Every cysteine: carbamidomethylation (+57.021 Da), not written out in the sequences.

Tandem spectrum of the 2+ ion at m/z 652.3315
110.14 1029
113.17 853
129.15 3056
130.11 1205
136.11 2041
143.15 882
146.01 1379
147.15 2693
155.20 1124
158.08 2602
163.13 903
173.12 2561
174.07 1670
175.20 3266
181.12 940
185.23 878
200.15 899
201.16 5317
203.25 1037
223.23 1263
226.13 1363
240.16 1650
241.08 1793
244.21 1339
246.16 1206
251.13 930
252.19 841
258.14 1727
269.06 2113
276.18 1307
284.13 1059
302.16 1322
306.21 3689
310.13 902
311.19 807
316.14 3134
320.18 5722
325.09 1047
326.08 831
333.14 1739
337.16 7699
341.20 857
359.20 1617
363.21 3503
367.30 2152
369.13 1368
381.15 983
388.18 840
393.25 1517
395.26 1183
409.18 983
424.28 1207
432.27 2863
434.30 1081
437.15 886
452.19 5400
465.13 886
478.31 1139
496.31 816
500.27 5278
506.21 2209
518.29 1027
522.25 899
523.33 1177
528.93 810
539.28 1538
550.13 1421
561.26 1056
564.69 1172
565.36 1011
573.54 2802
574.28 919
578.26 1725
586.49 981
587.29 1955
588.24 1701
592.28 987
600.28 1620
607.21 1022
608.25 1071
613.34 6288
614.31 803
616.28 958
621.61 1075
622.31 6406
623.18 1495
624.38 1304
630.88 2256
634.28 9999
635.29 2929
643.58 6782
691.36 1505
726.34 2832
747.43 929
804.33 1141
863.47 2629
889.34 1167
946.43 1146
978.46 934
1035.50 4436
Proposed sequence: (+26.02)-NQGDHLLHSTR (more likely than not, 80%)
Peaks accounted for: 175.20 y1 | 276.18 y2 | 363.21 y3 | 500.27 y4 | 613.34 y5 | 726.34 y6 | 863.47 y7 | 432.27 y7^2 | 978.46 y8 | 1035.50 y9 | 518.29 y9^2 | 269.06 b2 | 578.26 b5 | 691.36 b6 | 804.33 b7 | 158.08 y1-NH3 | 258.14 y2-H2O | 251.13 b2-H2O | 241.08 a2 | 643.58 parent-H2O^2 | 110.14 H immonium | 614.31 y5 13C

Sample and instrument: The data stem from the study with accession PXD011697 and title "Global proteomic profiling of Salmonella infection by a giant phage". The sample is from Salmonella phage SPN3US. Recorded for this sample: material: cells; medium: M9CA medium with glucose. Protein digestion was performed with trypsin. MS used: Orbitrap Fusion Lumos. MS2 resolution: low (0.5 m/z tolerance).